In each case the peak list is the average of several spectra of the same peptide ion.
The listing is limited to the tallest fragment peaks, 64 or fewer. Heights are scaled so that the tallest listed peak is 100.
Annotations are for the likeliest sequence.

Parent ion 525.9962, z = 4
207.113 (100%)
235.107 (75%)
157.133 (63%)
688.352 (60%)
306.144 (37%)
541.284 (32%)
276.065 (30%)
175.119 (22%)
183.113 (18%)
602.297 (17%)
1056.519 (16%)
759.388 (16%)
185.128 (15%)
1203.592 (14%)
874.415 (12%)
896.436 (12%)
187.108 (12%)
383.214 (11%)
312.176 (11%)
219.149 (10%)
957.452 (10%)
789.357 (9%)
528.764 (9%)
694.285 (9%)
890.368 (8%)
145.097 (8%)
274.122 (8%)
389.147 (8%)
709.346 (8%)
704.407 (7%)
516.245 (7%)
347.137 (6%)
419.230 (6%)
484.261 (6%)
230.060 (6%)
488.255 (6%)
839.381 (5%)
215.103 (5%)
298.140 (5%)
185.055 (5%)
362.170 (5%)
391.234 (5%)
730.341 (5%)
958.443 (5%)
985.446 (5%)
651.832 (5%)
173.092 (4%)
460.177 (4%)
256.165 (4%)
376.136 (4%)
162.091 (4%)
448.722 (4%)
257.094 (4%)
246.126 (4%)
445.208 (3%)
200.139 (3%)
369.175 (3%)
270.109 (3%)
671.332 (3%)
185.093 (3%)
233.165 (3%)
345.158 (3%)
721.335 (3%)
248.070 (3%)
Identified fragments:
  207.113 a(2)
  235.107 b(2)
  157.133 int AL-CO
  688.352 y(6)
  306.144 b(3)
  541.284 y(5)
  276.065 int C(+57.02)D
  175.119 y(1)
  759.388 y(7)
  185.128 int AL
  874.415 y(8)
  187.108 int DV-CO
  383.214 y(3)
  312.176 y(2)
  694.285 b(6)
  145.097 int TA-CO
  274.122 int LC(+57.02)
  389.147 int LC(+57.02)D
  419.230 b(4)
  484.261 y(4)
  215.103 int DV
  362.170 int DVF
  391.234 a(4)
  173.092 int TA
  256.165 int AAL
  162.091 y(4)(3+)
  246.126 int LC(+57.02)-CO
  671.332 y(6)-NH3
  345.158 int ALC(+57.02)
  248.070 int C(+57.02)D-CO
Best hit: YAALC(+57.02)DVFVM(+57.02)DAFGTAHR
ID confidence: 98%
Monoisotopic mass: 2099.9557 Da; Explained intensity: 71%; Protein's organism: Escherichia coli

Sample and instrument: The sample derives from Escherichia coli. Fragment ions were generated by HCD.